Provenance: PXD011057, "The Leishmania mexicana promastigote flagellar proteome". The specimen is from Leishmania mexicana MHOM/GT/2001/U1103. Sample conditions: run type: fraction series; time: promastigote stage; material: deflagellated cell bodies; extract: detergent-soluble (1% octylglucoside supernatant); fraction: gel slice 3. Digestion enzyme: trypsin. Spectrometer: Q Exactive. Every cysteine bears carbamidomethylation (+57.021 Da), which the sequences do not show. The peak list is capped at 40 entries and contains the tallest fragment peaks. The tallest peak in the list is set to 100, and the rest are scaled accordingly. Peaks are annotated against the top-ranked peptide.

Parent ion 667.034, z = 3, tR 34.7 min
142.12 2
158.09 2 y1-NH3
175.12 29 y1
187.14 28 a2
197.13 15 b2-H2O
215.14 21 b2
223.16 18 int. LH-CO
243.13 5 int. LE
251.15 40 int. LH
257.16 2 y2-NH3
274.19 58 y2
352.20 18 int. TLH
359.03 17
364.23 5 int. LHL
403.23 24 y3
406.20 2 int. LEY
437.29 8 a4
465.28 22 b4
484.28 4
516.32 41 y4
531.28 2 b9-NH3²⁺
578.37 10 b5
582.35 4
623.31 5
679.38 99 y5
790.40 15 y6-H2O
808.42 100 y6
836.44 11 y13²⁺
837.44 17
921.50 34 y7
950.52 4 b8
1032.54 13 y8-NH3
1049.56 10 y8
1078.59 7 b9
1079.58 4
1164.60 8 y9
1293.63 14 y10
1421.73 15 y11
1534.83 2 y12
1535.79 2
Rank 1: ITLHLKEDQLEYLEVR
Reliability: near certain, 99%
Mods: none
Molecular formula: C90H147N23O28
Matched intensity: 93%
Protein's organism: Leishmania mexicana
Stretches of unproven order: I1-T2